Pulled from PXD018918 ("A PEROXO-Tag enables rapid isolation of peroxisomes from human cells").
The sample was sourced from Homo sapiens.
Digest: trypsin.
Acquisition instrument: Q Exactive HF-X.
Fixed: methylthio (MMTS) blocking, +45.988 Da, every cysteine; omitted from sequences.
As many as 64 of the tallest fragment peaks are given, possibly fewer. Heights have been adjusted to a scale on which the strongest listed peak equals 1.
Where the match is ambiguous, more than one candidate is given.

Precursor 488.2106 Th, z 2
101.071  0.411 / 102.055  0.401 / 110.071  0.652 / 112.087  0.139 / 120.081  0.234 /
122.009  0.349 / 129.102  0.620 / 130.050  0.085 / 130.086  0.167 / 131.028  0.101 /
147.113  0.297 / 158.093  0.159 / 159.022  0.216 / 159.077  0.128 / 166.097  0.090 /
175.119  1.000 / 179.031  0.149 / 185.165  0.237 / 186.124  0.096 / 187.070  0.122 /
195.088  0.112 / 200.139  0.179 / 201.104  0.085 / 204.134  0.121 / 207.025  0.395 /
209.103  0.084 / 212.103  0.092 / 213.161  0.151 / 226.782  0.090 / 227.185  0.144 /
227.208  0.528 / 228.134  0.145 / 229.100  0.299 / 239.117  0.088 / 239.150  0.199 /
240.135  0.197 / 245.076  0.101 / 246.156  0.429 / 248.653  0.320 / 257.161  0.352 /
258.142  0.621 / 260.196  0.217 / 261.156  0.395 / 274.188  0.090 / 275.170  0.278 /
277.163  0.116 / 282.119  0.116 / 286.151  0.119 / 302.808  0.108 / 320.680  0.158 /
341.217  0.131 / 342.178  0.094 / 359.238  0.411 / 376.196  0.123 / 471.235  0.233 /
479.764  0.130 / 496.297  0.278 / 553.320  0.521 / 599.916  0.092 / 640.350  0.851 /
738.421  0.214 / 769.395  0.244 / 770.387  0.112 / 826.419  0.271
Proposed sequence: CGESGHLAR [near certain]
Molecular formula: C37H62N14O13S2
Calculated monoisotopic mass: 974.4062 Da
Bond coverage: 8 of 8
Protein: CCHC-type zinc finger nucleic acid binding protein (CNBP, P62633)
Residues: 161-169
Protein's organism: Homo sapiens
Neutral mass: 974.407 Da
Order not fixed by the main ion series: none
Ions assigned:
101.071  0.411 "unknown" / 102.055  0.401 "E immonium" / 110.071  0.652 "H immonium" / 112.087  0.139 "R-NH3 immonium" / 120.081  0.234 "unknown" /
122.009  0.349 "a1+" / 129.102  0.620 "unknown" / 130.050  0.085 "unknown" / 130.086  0.167 "unknown" / 131.028  0.101 "unknown" /
147.113  0.297 "unknown" / 158.093  0.159 "y1-NH3+" / 159.022  0.216 "unknown" / 159.077  0.128 "GE-CO internal" / 166.097  0.090 "unknown" /
175.119  1.000 "y1+" / 179.031  0.149 "a2+" / 185.165  0.237 "unknown" / 186.124  0.096 "unknown" / 187.070  0.122 "GE internal" /
195.088  0.112 "GH internal" / 200.139  0.179 "unknown" / 201.104  0.085 "unknown" / 204.134  0.121 "unknown" / 207.025  0.395 "b2+" /
209.103  0.084 "unknown" / 212.103  0.092 "unknown" / 213.161  0.151 "unknown" / 226.782  0.090 "unknown" / 227.185  0.144 "unknown" /
227.208  0.528 "unknown" / 228.134  0.145 "unknown" / 229.100  0.299 "unknown" / 239.117  0.088 "unknown" / 239.150  0.199 "unknown" /
240.135  0.197 "unknown" / 245.076  0.101 "unknown" / 246.156  0.429 "y2+" / 248.653  0.320 "y4++" / 257.161  0.352 "unknown" /
258.142  0.621 "unknown" / 260.196  0.217 "unknown" / 261.156  0.395 "unknown" / 274.188  0.090 "unknown" / 275.170  0.278 "unknown" /
277.163  0.116 "y5++" / 282.119  0.116 "SGH internal" / 286.151  0.119 "unknown" / 302.808  0.108 "unknown" / 320.680  0.158 "y6++" /
341.217  0.131 "unknown" / 342.178  0.094 "unknown" / 359.238  0.411 "y3+" / 376.196  0.123 "y7-H2O++" / 471.235  0.233 "unknown" /
479.764  0.130 "unknown" / 496.297  0.278 "y4+" / 553.320  0.521 "y5+" / 599.916  0.092 "unknown" / 640.350  0.851 "y6+" /
738.421  0.214 "unknown" / 769.395  0.244 "y7+" / 770.387  0.112 "unknown" / 826.419  0.271 "y8+"